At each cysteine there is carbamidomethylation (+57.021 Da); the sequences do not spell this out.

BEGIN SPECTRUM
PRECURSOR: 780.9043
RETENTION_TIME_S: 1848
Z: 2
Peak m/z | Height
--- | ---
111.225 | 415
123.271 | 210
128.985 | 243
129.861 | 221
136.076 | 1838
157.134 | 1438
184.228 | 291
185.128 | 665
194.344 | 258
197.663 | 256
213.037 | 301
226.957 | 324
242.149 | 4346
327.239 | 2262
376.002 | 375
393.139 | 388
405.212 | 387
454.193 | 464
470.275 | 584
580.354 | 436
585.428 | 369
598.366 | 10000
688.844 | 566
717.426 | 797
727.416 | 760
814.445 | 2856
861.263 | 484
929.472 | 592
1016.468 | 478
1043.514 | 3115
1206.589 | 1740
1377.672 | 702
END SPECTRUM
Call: IAGLYNDSEPPRKT
Certainty: 0.99
Modifications: none; Error: -0.2 ppm; Intensity explained: 76%; Protein's organism: Homo sapiens; Observed mass: 1559.794 Da; Order not fixed by the main ion series: I1-A2, P10-T14
Assigned peaks: 598.366 [y5]; 727.416 [y6]; 814.445 [y7]; 929.472 [y8]; 1043.514 [y9]; 1206.589 [y10]; 688.844 [y12 2+]; 185.128 [b2]; 242.149 [b3]; 580.354 [y5-H2O]; 157.134 [a2]; 393.139 [internal YND]; 405.212 [internal AGLY]; 136.076 [immonium Y]

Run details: The sample comes from Homo sapiens. Ions fragmented via HCD.